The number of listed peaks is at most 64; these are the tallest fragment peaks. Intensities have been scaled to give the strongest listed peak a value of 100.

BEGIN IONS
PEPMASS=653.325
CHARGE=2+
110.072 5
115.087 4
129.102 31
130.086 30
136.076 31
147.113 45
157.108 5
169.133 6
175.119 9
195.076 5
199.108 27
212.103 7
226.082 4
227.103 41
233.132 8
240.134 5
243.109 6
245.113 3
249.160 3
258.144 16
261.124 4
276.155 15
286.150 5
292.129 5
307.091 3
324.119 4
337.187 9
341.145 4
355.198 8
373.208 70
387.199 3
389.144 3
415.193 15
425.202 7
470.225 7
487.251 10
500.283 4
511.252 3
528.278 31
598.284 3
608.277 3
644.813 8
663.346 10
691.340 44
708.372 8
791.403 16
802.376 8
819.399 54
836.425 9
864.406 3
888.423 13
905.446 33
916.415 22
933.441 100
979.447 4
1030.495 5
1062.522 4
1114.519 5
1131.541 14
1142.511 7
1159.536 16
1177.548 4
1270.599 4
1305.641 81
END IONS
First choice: REELYQNPEK
Confidence: firm, 99%
Modifications: none
Elemental formula: C56H88N16O20
Matched intensity: 85%
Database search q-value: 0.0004
Measured neutral mass: 1304.635 Da
Residues whose order the peaks leave open: R1-E2
Identified fragments: 147.113 = y1; 276.155 = y2; 373.208 = y3; 487.251 = y4; 286.150 = b2; 415.193 = b3; 528.278 = b4; 691.340 = b5; 819.399 = b6; 933.441 = b7; 1030.495 = b8; 1159.536 = b9; 129.102 = y1-18; 130.086 = y1-17; 258.144 = y2-18; 355.198 = y3-18; 470.225 = y4-17; 598.284 = y5-17; 1131.541 = y9-18; 511.252 = b4-17; 802.376 = b6-17; 916.415 = b7-17; 1142.511 = b9-17; 387.199 = a3; 500.283 = a4; 663.346 = a5; 791.403 = a6; 905.446 = a7; 644.813 = p-17(2+); 1305.641 = p; 199.108 = PE-28 internal; 212.103 = NP internal; 227.103 = PE internal; 243.109 = QN internal; 292.129 = YQ internal; 341.145 = NPE internal; 136.076 = imm Y

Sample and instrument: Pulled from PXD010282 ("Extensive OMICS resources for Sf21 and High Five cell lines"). Species listed for the study: Spodoptera frugiperda and Trichoplusia ni. Sample details: strain: Sf21; material: cells; extract: tryptic peptides, high pH reversed-phase prefractionated; method: MaxQuant Andromeda peak list, HCD FTMS. The protein sample was treated with trypsin for digestion. Where isotope peaks gave a fragment's charge, it was converted to its singly charged m/z.